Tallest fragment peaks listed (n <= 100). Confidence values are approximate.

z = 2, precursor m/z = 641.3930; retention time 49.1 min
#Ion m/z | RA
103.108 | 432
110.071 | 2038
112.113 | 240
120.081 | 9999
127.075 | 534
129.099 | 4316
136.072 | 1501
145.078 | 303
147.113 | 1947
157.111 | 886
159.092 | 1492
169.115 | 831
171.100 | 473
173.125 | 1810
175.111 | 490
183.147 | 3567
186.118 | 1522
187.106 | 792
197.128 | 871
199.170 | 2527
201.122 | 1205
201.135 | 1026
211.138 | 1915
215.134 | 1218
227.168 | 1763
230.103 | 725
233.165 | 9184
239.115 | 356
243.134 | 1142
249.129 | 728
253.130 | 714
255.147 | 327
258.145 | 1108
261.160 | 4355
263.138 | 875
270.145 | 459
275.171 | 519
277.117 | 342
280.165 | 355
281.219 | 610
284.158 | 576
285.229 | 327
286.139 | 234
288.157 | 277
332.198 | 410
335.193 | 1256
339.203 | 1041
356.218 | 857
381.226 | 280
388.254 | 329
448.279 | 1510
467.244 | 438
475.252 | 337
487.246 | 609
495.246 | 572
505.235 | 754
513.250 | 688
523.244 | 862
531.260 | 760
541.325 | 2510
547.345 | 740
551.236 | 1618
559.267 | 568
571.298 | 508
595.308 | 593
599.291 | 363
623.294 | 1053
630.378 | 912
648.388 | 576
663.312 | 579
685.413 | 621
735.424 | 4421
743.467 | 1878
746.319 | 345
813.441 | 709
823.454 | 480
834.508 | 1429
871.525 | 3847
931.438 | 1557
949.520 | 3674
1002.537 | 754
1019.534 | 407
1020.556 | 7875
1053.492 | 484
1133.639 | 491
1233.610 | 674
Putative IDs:
1. LSPIQLELLQK (confidence 90%)
Calculated monoisotopic mass: 1280.7704 Da | Precursor mass error: +0.8 ppm | Intensity explained: 12% | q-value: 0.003 | Precursor neutral mass: 1280.771 Da | Residues the ladder does not order: L1-S2, P3-I4, E7-L8
Annotation:
- 147.113: y1+
- 201.122: b2+
- 258.145: y2-NH3+
- 275.171: y2+
- 280.165: b3-H2O+
- 388.254: y3+
- 541.325: y9++
- 630.378: y5+
- 743.467: y6+
- 871.525: y7+

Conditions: The digesting enzyme was trypsin.